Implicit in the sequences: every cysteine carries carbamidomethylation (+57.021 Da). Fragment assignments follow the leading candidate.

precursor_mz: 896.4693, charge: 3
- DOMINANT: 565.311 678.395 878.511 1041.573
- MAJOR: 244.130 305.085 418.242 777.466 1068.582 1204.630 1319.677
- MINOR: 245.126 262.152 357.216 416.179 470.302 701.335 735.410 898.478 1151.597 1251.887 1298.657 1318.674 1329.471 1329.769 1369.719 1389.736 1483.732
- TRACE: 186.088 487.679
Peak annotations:
y2 262.152
y4 418.242
y5 565.311
y6 678.395
y7 777.466
y8 878.511
y9 1041.573
y10 1204.630
y11 1318.674
y12 1389.736
b3 244.130
b4 357.216
b5 470.302
b7 735.410
b8 898.478
b10 1068.582
b12 1298.657
b13 1369.719
b14 1483.732
y2-NH3 245.126
int(AN) 186.088
int(TEAN) 416.179
Best match: SGVLLQHYGLTEANYYTVLFGVSR, 99%
PTMs: none
Formula: C124H187N31O36
Theoretical neutral mass: 2686.3755 Da
Error: +3.9 ppm
Intensity explained: 88%
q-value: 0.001
Taxon: Sordaria macrospora
Peptide ends: one end was not made by the enzyme
Order not fixed by the main ion series: S1-V3, Q6-H7, G9-L10, T11-E12, G21-V22, S23-R24

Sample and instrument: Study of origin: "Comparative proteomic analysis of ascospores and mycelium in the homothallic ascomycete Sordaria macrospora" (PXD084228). The sample was prepared from Sordaria macrospora. Conditions of this sample: genotype: wild type; medium: SWG medium. Cleaved with trypsin. Instrument: Q Exactive HF (fragmentation by HCD).